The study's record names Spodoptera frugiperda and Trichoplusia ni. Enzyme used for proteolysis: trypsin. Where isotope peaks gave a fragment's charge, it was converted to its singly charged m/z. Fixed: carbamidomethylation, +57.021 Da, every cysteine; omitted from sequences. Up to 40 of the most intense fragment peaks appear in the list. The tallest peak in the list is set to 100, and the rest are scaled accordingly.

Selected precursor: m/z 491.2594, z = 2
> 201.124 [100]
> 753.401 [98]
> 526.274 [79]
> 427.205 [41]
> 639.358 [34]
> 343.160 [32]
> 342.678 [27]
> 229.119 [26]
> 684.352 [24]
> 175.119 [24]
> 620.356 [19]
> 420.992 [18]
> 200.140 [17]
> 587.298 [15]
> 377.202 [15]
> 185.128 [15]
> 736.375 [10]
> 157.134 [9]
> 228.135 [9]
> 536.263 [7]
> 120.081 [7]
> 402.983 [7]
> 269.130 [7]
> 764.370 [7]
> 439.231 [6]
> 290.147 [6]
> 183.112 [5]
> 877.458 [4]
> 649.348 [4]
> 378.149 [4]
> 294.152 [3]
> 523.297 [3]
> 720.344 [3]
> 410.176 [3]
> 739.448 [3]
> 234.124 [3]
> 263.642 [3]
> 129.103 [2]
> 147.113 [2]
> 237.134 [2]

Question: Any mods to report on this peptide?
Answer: No modifications to list.

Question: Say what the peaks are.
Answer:
175.119 y1
290.147 y2
427.205 y3
526.274 y4
263.642 y4^2
639.358 y5
753.401 y6
377.202 y6^2
229.119 b2
343.160 b3
410.176 y3-NH3
736.375 y6-NH3
201.124 a2
200.140 internal IN-CO
228.135 internal IN
237.134 internal VH

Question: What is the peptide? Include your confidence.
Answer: DINIVHDR (very strong)

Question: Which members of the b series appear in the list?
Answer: b2 and b3.